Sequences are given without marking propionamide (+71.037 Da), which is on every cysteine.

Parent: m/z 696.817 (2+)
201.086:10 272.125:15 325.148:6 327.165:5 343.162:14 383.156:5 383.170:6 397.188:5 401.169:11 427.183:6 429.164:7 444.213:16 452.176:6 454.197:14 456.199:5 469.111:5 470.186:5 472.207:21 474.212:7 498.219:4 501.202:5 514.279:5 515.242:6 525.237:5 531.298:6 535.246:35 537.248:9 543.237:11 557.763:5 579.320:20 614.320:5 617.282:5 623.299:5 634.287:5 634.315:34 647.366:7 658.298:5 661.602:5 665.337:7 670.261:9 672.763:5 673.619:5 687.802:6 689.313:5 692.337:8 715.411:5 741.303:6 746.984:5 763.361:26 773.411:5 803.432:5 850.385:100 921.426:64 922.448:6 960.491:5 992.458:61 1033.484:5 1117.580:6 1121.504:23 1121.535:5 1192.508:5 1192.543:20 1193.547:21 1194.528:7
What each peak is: 201.086 b2; 272.125 b3; 343.162 internal AEAA; 383.156 b4-H2O; 401.169 b4; 444.213 a5; 454.197 b5-H2O; 472.207 b5; 525.237 b6-H2O; 535.246 y3; 543.237 b6; 617.282 y4-NH3; 634.315 y4; 687.802 precursor-H2O 2+; 741.303 b8-H2O; 763.361 y5; 850.385 y6; 921.426 y7; 992.458 y8; 1121.504 y9; 1192.543 y10; 1193.547 y10 isotope
Leading candidate: AEAEAASEVWCR - 0.99
Molecular formula: C58H89N17O21S
Share of listed intensity explained: 67%
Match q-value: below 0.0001
Protein: Arf-GAP domain and FG repeat-containing protein 2 (AGFG2, O95081)
Species: Homo sapiens
Neutral mass: 1391.619 Da
Order taken from the database: A1-E2, W10-R12

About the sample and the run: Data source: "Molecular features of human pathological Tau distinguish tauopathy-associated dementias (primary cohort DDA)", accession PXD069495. Sample species: Homo sapiens. Sample conditions: material: cerebral cortex; clinical group: chronic traumatic encephalopathy; extract: sarkosyl-insoluble fraction. The digest was prepared with trypsin. Run on timsTOF Pro.